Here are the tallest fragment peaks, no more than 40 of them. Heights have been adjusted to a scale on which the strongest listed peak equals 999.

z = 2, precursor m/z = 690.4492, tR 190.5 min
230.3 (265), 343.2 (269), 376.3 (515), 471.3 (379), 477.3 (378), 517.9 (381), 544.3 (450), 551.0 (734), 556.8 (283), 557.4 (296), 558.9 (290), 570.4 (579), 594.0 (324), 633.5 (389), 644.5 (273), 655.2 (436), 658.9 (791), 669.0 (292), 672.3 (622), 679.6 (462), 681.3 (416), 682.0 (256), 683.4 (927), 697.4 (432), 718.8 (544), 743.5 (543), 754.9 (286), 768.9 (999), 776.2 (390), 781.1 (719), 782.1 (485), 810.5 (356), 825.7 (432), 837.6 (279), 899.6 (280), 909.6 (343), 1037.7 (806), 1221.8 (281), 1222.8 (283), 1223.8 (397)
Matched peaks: 697.4 y6, 810.5 y7 +I, 909.6 y8 +V, 1037.7 y9 +Q, 343.2 b1 +[TMT6plex]-L, 471.3 b2 +Q, 570.4 b3 +V, 683.4 b4 +I, 681.3 parent-H2O^2
Peptide matches:
1. [TMT6plex]-LQVIPQLIAR (0.75)
Neutral mass: 1378.884 Da

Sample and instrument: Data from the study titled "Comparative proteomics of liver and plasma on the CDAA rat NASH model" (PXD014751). Sample organism: Rattus norvegicus. Recorded for this sample: strain: Han Wistar (RjHan:WI); time: 12 weeks on diet; diet: CDAA and CSAA animals mixed in one TMT plex. For digestion, trypsin was used. Instrument: Orbitrap Fusion Lumos, CID. Expect fragment mass errors of up to 0.5 m/z.